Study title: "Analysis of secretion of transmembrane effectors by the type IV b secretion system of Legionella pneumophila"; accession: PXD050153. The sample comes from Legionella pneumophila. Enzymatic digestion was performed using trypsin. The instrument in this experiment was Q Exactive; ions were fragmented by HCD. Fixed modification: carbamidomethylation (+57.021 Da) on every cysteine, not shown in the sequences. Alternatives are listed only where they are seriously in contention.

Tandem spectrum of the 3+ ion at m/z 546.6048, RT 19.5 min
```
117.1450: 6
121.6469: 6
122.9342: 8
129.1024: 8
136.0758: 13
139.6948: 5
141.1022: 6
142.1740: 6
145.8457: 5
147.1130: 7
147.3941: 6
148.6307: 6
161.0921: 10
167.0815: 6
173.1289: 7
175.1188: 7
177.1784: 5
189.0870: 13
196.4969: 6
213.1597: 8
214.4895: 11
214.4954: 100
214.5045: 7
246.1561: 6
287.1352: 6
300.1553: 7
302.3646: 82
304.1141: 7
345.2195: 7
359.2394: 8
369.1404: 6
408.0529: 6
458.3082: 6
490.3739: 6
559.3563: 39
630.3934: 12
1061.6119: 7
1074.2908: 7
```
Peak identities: {"y1": 175.1188, "y2": 246.1561, "y3": 359.2394, "y4": 458.3082, "y5": 559.3563, "y6": 630.3934, "b2": 189.0870, "b3": 304.1141, "a2": 161.0921}
Call: TSDTAGDGTTTATVLAR
Reliability: confident
Modifications: none
Formula: C65H112N20O29
Monoisotopic mass: 1636.7904 Da
Mass error: +1.3 ppm
Intensity explained: 23%
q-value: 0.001
Observed mass: 1636.793 Da
Residues whose order the peaks leave open: T1-S2, T4-T11